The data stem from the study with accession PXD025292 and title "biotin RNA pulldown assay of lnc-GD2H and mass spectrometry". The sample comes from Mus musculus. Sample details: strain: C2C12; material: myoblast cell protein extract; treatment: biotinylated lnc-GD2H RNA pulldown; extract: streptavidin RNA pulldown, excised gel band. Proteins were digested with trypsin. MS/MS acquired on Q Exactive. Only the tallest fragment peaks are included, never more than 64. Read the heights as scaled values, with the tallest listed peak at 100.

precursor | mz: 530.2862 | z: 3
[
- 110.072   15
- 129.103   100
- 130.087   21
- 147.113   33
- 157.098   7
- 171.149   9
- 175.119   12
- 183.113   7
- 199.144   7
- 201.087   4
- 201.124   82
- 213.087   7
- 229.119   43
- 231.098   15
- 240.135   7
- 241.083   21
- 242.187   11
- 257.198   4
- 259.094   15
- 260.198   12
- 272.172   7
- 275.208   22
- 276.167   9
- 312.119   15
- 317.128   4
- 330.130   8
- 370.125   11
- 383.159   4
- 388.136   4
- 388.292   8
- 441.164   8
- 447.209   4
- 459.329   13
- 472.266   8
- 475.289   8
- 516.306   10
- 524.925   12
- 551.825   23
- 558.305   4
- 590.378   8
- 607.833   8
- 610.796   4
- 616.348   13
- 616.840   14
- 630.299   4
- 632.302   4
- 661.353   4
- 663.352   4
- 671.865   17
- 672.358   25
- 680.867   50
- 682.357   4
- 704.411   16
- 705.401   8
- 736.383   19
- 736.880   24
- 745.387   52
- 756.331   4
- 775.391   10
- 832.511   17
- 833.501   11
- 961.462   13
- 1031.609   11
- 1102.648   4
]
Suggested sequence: VEEEAAQKNMALKK
ID confidence: 0.99
Molecular formula: C67H117N19O23S | Calculated mass: 1587.8290 Da | Mass error: +4.9 ppm | Matched intensity: 75% | Bonds covered: 11 of 13 | Protein's organism: Mus musculus
Matched peaks: 147.11 y1 +K, 275.21 y2 +K, 388.29 y3 +L, 459.33 y4 +A, 704.41 y6 +NM, 832.51 y7 +K, 1031.61 y9 +AQ, 516.31 y9(2+), 1102.65 y10 +A, 551.83 y10(2+), 616.35 y11(2+) +E, 680.87 y12(2+) +E, 745.39 y13(2+) +E, 229.12 b2 +VE, 129.10 y1-H2O, 130.09 y1-NH3, 257.20 y2-H2O, 607.83 y11-NH3(2+), 671.87 y12-H2O(2+), 672.36 y12-NH3(2+), 736.38 y13-H2O(2+), 736.88 y13-NH3(2+), 201.12 a2, 201.09 int EA, 231.10 int EE-CO, 241.08 int EE-H2O, 242.19 int LK, 259.09 int EE, 312.12 int EEA-H2O, 317.13 int NMA, 330.13 int EEA, 370.13 int EEE-H2O, 388.14 int EEE
Further peaks fit a co-eluting peptide: VGENADSQIK, 2+, precursor 530.77. Ions: 157.10 b2, 260.20 y2, 475.29 y4, 661.35 y6, 775.39 y7, 961.46 y9